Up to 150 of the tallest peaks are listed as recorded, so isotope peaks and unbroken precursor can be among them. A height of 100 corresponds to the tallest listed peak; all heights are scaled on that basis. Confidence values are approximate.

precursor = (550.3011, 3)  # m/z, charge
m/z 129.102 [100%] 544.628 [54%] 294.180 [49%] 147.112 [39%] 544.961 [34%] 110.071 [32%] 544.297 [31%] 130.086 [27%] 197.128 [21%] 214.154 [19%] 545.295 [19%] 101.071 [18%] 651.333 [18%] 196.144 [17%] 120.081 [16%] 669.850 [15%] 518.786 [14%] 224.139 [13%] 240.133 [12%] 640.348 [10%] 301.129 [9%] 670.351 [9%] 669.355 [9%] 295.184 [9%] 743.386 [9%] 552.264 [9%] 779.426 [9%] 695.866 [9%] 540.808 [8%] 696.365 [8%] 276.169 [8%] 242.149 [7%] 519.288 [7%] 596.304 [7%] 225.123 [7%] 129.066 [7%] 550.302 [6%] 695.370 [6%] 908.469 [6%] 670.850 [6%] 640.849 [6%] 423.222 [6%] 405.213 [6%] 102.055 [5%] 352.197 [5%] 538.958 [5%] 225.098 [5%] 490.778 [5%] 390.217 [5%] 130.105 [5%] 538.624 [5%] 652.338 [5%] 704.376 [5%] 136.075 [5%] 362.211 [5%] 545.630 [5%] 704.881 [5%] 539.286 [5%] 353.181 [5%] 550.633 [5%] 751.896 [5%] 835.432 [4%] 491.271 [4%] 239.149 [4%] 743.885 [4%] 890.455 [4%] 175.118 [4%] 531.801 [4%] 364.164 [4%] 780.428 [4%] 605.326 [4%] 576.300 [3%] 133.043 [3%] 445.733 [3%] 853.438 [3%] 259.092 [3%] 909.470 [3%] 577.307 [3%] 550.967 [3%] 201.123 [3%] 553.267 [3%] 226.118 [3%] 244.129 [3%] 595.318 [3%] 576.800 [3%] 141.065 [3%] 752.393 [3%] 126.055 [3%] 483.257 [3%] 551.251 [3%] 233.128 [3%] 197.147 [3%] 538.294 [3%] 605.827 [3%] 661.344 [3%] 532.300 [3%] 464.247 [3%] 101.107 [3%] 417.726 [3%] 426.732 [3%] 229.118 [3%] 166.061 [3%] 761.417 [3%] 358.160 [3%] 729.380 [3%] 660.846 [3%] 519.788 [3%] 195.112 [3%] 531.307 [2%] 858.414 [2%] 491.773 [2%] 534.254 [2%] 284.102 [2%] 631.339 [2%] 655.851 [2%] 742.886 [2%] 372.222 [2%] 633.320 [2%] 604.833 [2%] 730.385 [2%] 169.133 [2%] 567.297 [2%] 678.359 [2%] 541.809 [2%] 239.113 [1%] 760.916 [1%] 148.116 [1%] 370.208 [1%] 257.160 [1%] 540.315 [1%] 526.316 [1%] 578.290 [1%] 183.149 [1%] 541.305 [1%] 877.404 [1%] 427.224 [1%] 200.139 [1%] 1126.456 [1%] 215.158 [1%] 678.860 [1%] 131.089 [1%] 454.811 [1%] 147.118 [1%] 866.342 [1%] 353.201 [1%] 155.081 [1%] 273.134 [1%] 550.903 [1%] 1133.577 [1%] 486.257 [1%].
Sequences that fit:
1. QLQKDKEKVEEFK - almost certain
Modified residues: none | Molecular formula: C73H121N19O24 | Calculated mass: 1647.8832 Da | Observed mass: 1647.881 Da | Order not shown by the fragments: none
Interpreted peaks:
y1-18: 129.102
p-17^3: 544.628
y2: 294.180
y1: 147.112
p-17^3+i: 544.961
p-18^3: 544.297
y1-17: 130.086
a2: 214.154
p-17^3+2i: 545.295
a1: 101.071
y5: 651.333
imm. F: 120.081
b11-17^2: 669.850
y8^2: 518.786
b2-18: 224.139
y10^2: 640.348
b11-17^2+i: 670.351
b11-18^2: 669.355
y2+i: 295.184
b12-17^2: 743.386
y4: 552.264
y6: 779.426
y11-17^2: 695.866
b9-17^2: 540.808
y11-17^2+i: 696.365
y2-18: 276.169
b2: 242.149
y8^2+i: 519.288
b5-17: 596.304
b2-17: 225.123
p^3: 550.302
y11-18^2: 695.370
y7: 908.469
b11-17^2+2i: 670.850
y10^2+i: 640.849
y3: 423.222
y3-18: 405.213
imm. E: 102.055
b3-18: 352.197
b8-18^2: 490.778
y6^2: 390.217
y1-18+i: 130.105
y5+i: 652.338
y11^2: 704.376
b6-18^2: 362.211
p-17^3+3i: 545.630
y11^2+i: 704.881
b3-17: 353.181
p^3+i: 550.633
b12^2: 751.896
b8-17^2: 491.271
b12-17^2+i: 743.885
y7-18: 890.455
y6+i: 780.428
b10-17^2: 605.326
y9^2: 576.300
y7-18^2: 445.733
b7-17: 853.438
int. EE: 259.092
y7+i: 909.470
y9^2+2i: 577.307
p^3+2i: 550.967
int. VE-28: 201.123
y4+i: 553.267
int. KD: 244.129
b5-18: 595.318
y9^2+i: 576.800
b12^2+i: 752.393
b10-17^2+i: 605.827
imm. K: 101.107
b7-18^2: 426.732
int. VE: 229.118
y6-18: 761.417
int. VEE: 358.160
y8^2+2i: 519.788
b8-17^2+i: 491.773
y4-18: 534.254
y10-18^2: 631.339
b12-18^2: 742.886
int. KDK: 372.222
y5-18: 633.320
b10-18^2: 604.833
y9-18^2: 567.297
b11^2: 678.359
y12^2: 760.916
y1+i: 148.116
b3: 370.208
int. QK: 257.160
b9-18^2: 540.315
b9-17^2+i: 541.305
b7-17^2: 427.224
a2+i: 215.158
b11^2+i: 678.860
y1-17+i: 131.089
b3-18+i: 353.201
y9-18: 1133.577
int. EKVE: 486.257

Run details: Sample source (organism): Homo sapiens. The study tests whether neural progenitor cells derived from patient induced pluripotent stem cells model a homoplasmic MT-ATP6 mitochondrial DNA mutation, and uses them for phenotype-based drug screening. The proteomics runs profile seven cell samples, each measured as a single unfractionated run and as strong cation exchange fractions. The sample was digested using trypsin. For these spectra the fragmentation method was HCD.